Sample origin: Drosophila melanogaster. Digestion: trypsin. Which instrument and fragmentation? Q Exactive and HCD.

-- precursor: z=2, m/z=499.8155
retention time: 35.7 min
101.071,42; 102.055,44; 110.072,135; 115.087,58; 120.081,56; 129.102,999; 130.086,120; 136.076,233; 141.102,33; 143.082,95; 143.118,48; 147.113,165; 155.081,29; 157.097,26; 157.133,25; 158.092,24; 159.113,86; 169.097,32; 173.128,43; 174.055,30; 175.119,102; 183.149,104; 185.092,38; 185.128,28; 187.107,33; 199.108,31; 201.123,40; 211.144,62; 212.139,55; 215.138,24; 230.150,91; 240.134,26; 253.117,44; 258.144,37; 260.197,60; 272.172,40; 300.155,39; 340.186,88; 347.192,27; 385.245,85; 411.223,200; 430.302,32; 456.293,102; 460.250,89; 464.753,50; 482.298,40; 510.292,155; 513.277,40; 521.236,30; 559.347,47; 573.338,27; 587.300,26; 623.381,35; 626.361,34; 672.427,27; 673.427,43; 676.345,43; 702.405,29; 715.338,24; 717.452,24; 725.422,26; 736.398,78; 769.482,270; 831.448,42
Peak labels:
m/z 147.11: y1
m/z 260.20: y2
m/z 430.30: y4
m/z 559.35: y5
m/z 672.43: y6
m/z 769.48: y7
m/z 385.25: y7++
m/z 230.15: b2
m/z 129.10: y1-H2O
m/z 130.09: y1-NH3
m/z 212.14: b2-H2O
m/z 102.06: Imm-E
Potential peptides:
* TKPIEAVIK 0.99
Explained intensity: 41%; Cleavages seen: 6 of 8; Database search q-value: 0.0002; Protein match: Transient receptor potential cation channel protein painless (pain, Q9W0Y6); Protein positions: 682-690; Precursor neutral mass: 997.616 Da; Cleavage: one end was not made by the enzyme; Residues whose order the peaks leave open: T1-K2, A6-V7